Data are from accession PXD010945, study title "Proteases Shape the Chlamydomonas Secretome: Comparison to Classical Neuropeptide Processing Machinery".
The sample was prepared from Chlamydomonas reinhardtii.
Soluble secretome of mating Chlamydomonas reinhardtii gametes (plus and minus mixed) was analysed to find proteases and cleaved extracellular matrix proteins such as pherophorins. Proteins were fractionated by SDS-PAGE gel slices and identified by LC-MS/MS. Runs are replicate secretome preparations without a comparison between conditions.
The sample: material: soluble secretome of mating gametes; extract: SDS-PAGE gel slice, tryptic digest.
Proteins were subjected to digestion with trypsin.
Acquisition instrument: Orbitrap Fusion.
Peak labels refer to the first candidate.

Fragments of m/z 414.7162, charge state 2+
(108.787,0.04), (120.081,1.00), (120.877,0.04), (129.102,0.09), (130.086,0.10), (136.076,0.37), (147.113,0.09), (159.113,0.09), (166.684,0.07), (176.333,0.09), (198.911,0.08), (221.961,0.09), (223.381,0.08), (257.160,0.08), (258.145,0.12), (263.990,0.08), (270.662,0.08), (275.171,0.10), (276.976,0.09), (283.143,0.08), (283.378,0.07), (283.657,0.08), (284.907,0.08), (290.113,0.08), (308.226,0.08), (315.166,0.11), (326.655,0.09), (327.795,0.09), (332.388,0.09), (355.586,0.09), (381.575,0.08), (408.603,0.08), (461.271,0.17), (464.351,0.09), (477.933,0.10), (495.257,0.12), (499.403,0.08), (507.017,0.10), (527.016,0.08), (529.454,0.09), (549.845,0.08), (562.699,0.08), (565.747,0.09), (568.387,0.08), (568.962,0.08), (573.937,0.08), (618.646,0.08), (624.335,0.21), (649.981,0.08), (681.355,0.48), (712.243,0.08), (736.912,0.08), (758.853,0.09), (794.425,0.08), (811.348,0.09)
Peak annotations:
y1 +K	147.11
y2 +Q	275.17
y4 +SV	461.27
y5 +Y	624.34
y6 +G	681.36
y1-18	129.10
y1-17	130.09
y2-18	257.16
y2-17	258.15
SVQ internal	315.17
immonium F	120.08
immonium Y	136.08
Best candidate: FGYSVQK
ID confidence: 99%
Formula: C39H57N9O11 | Mass error: +0.1 ppm | Intensity explained: 45% | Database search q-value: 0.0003 | From protein: GUN4-like domain-containing protein (CHLRE_05g246800v5, A8I5N5) | Stretches of unproven order: S4-V5